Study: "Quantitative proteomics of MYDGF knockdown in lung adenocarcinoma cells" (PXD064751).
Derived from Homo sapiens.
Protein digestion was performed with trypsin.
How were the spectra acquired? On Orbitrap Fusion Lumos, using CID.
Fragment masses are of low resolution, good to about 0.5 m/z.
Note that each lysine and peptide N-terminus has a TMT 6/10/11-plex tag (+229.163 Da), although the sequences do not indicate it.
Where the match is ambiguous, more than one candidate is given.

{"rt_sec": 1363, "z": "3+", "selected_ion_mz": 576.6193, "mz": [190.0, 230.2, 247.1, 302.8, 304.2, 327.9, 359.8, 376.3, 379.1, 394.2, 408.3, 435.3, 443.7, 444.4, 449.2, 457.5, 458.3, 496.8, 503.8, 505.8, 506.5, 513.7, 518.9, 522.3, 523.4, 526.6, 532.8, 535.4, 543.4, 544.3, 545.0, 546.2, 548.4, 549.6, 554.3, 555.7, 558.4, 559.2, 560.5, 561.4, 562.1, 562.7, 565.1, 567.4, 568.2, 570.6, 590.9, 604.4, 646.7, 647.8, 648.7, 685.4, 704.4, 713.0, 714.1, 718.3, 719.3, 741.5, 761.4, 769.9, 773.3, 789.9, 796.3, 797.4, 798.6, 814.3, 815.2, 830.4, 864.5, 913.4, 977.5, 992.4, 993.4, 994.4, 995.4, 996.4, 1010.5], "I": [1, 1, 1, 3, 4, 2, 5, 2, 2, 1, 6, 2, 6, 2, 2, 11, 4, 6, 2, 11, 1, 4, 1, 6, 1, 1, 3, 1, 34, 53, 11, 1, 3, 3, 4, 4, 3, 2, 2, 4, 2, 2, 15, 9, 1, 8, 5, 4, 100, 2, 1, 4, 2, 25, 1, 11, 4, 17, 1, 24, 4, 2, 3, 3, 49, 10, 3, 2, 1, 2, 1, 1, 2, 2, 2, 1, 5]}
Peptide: GVAM[Oxidation]NPVEHPFGGGN
Estimated confidence: 0.99
Competing matches: -
PTMs: oxidation on M4
Precursor error: +3.5 ppm
Intensity explained: 36%
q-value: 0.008
Protein match: Large ribosomal subunit protein uL2 (RPL8, P62917)
Position in protein: 201-215
Organism: Homo sapiens
Precursor neutral mass: 1726.836 Da
Stretches of unproven order: G1-M4, P6-V7, P10-F11
Fragment assignments:
- y4, 304.2
- y9++ or b7++, 457.5
- y10++, 505.8
- b8++, 522.3
- y6, 548.4
- y11++, 562.7
- b9++, 590.9
- b4, 604.4
- y7, 685.4
- b11++, 713.0
- b5, 718.3
- b5 13C, 719.3
- b12++, 741.5
- b13++, 769.9
- b14++, 798.6
- y8, 814.3
- y10, 1010.5